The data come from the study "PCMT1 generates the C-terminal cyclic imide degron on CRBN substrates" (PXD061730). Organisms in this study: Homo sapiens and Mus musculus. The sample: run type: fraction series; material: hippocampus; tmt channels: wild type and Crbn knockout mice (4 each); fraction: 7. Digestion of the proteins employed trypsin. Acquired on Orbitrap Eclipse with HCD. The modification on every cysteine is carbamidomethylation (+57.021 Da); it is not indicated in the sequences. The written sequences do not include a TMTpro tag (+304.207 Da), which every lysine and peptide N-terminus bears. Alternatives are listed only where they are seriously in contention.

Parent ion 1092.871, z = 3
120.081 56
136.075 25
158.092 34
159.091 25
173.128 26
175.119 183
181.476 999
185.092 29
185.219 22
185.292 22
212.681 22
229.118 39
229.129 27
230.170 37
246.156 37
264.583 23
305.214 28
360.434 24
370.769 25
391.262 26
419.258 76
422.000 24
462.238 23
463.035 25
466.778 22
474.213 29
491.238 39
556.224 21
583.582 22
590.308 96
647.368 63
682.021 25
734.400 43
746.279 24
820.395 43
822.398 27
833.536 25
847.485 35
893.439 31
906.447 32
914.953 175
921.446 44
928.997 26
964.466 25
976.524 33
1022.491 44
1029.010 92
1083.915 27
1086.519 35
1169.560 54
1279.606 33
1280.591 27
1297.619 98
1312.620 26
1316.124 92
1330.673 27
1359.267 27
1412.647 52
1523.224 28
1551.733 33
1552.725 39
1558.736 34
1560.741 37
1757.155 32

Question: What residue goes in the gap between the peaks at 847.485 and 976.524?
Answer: The gap is 129.039, which matches glutamate (E), residue mass 129.043.

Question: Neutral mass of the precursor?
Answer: It is 3275.591 Da, since (m/z − 1.00728) × 3 gives that value.

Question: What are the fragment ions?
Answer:
- 175.119: y1
- 246.156: y2
- 491.238: y4
- 590.308: y5
- 820.395: y7
- 921.446: y8
- 1022.491: y9
- 1169.560: y10
- 1297.619: y11
- 1412.647: y12
- 914.953: y15^2+
- 1029.010: y17^2+
- 1086.519: y18^2+
- 419.258: b1
- 647.368: b3
- 734.400: b4
- 847.485: b5
- 976.524: b6
- 1551.733: b24^2+
- 158.092: y1-NH3
- 229.129: y2-NH3
- 474.213: y4-NH3
- 1279.606: y11-H2O
- 1280.591: y11-NH3
- 906.447: y15-NH3^2+
- 391.262: a1
- 229.118: internal LD
- 120.081: immonium F
- 305.214: cleaved tag

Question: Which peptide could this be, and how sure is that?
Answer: NLDSLEEDLDFLRDQFTTTEVNMAR 0.99

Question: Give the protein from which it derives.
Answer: Prefoldin subunit 3 (VBP1, P61758, Homo sapiens), residues 154 to 178; the same sequence is also encoded elsewhere (other genes: 1).

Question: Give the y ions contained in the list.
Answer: y1, y2, y4, y5, y7, y8, y9, y10, y11, y12, y15, y17 and y18.